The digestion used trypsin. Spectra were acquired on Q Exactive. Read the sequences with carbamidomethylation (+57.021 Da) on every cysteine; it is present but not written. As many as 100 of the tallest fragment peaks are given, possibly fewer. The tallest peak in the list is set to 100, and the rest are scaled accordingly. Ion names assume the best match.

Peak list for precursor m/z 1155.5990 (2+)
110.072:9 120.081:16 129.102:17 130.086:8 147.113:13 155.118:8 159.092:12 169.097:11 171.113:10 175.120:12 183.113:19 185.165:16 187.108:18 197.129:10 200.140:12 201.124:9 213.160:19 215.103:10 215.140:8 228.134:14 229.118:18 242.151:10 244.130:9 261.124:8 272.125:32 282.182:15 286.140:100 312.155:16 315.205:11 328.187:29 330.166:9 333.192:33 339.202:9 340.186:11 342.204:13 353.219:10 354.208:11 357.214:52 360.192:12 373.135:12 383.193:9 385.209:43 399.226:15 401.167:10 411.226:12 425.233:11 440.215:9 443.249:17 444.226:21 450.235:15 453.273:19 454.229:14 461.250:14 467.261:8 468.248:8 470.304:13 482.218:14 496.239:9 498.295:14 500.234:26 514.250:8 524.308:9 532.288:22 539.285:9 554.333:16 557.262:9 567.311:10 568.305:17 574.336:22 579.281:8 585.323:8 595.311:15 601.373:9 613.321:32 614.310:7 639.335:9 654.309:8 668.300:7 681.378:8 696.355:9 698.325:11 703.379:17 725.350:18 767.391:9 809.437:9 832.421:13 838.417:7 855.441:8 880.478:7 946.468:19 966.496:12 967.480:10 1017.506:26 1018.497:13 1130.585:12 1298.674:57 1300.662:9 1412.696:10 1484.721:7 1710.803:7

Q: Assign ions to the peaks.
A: 147.11 = y1 +K, 333.19 = y2 +W, 461.25 = y3 +Q, 574.34 = y4 +L, 703.38 = y5 +E, 832.42 = y6 +E, 946.47 = y7 +N, 1017.51 = y8 +A, 1130.59 = y9 +L, 1298.67 = y11 +PA, 171.11 = b2 +LG, 286.14 = b3 +D, 385.21 = b4 +V, 498.30 = b5 +L, 613.32 = b6 +D, 129.10 = y1-H2O, 130.09 = y1-NH3, 444.23 = y3-NH3, 595.31 = b6-H2O, 809.44 = b8-H2O, 880.48 = b9-H2O, 357.21 = a4, 585.32 = a6, 272.13 = int(GDV), 282.18 = int(PAL), 312.16 = int(DLT-H2O), 328.19 = int(DVL), 330.17 = int(DLT), 342.20 = int(LDL), 353.22 = int(PALA), 373.14 = int(NEE), 443.25 = int(LDLT), 467.26 = int(PALAN), 500.23 = int(EELQ), 159.09 = immonium W

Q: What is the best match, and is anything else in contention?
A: LGDVLDLTANPALANEELQWK
Confidence: confident, 99%

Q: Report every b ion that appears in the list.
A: b2, b3, b4, b5 and b6.

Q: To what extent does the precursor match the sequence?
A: -3.0 ppm, based on a calculated m/z of 1155.6024.